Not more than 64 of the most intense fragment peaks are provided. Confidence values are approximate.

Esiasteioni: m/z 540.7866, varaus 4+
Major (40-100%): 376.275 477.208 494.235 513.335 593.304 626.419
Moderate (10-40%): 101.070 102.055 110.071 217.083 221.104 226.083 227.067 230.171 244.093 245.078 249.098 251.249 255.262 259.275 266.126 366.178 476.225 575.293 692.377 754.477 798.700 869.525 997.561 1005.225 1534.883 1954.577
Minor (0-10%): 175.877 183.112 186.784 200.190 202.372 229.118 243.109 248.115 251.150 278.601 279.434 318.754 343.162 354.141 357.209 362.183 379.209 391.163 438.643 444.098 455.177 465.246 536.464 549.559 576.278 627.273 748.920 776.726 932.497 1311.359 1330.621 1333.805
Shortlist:
1) QHIDVVQDEVENQLHK[TMT6plex] (almost certain)
Modified residues: a TMT 6/10/11-plex tag on K16
Precursor mass error: -0.0 ppm
Explained intensity: 69%
Stretches of unproven order: Q1-H2, Q7-V10, E11-N12
Identified fragments:
  101.070 a1
  102.055 imm E
  110.071 imm H
  217.083 int(DE-CO)
  227.067 int(DE-H2O)
  229.118 int(ID)
  230.171 whole tag
  243.109 int(NQ)
  244.093 int(QD)
  245.078 int(DE)
  248.115 b2-H2O
  249.098 b2-NH3
  251.150 int(HI)
  266.126 b2
  343.162 int(VQD)
  362.183 b3-NH3
  366.178 int(HID)
  376.275 y1
  379.209 b3
  465.246 int(HIDV)
  476.225 b4-H2O
  477.208 b4-NH3
  494.235 b4
  513.335 y2
  575.293 b5-H2O
  576.278 b5-NH3
  593.304 b5
  626.419 y3
  692.377 b6
  754.477 y4
  997.561 y6

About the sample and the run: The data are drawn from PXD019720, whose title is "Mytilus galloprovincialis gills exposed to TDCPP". The sample was prepared from Mytilus galloprovincialis. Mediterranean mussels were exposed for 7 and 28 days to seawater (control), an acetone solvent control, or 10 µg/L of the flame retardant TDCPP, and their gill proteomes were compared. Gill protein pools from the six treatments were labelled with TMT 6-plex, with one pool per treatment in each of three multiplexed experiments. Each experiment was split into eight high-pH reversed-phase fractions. The digesting enzyme was trypsin. These spectra were measured on LTQ Orbitrap Elite.